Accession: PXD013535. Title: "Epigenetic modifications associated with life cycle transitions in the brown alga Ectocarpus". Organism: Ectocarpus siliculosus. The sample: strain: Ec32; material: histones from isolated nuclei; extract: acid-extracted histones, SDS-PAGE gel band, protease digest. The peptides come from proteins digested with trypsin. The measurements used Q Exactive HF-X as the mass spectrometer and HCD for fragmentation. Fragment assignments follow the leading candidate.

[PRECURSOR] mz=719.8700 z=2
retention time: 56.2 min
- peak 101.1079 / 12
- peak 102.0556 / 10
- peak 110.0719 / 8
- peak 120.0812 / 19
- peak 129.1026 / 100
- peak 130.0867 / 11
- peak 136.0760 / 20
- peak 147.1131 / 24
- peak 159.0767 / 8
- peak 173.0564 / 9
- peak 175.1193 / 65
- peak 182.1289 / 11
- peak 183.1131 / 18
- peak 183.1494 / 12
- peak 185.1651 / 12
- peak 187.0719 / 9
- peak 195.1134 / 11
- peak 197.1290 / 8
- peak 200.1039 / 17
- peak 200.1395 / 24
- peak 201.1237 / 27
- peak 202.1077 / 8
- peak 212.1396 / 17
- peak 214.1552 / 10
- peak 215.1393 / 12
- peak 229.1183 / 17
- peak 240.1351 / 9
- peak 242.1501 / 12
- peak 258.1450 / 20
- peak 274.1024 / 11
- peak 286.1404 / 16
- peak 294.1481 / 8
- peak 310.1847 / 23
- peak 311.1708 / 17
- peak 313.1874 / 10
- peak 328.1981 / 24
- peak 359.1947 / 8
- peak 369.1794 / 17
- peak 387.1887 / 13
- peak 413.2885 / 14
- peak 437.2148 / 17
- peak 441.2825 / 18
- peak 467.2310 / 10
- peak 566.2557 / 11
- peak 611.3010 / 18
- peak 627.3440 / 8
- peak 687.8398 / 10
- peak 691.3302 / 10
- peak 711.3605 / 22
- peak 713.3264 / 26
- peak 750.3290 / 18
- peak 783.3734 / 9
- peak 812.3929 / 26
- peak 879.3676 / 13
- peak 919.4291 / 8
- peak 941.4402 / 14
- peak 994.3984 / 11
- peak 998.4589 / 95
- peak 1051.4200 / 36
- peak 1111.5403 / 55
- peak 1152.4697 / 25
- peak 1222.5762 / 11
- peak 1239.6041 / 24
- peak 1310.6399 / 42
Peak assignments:
m/z 998.46: y8
m/z 175.12: y1
m/z 1111.54: y9
m/z 1310.64: y11
m/z 201.12: int(EV-CO)
m/z 713.33: y5
m/z 812.39: y6
m/z 328.20: b3
m/z 1239.60: y10
m/z 200.14: b2
m/z 310.18: b3-H2O
m/z 711.36: parent-NH3(2+)
m/z 120.08: immonium F
m/z 441.28: b4
m/z 183.11: b2-NH3
m/z 611.30: y10-H2O(2+)
m/z 437.21: y3
m/z 229.12: int(EV)
m/z 200.10: int(AQ)
m/z 311.17: b3-NH3
m/z 286.14: int(GEV)
m/z 941.44: y7
m/z 413.29: a4
m/z 242.15: int(QL)
m/z 101.11: a1
m/z 182.13: b2-H2O
m/z 1222.58: y10-NH3
m/z 566.26: y4
m/z 313.19: int(AQL)
m/z 102.06: immonium E
m/z 214.16: int(QL-CO)
m/z 187.07: int(GE)
m/z 159.08: int(GE-CO)
m/z 627.34: b6
Likeliest peptide: KAQLGEVFEFDR
Confidence in the match: 99%
Modifications: none
Formula: C65H99N17O20
Calculated mass: 1437.7252 Da
Precursor error: +0.2 ppm
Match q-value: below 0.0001
Neutral mass: 1437.725 Da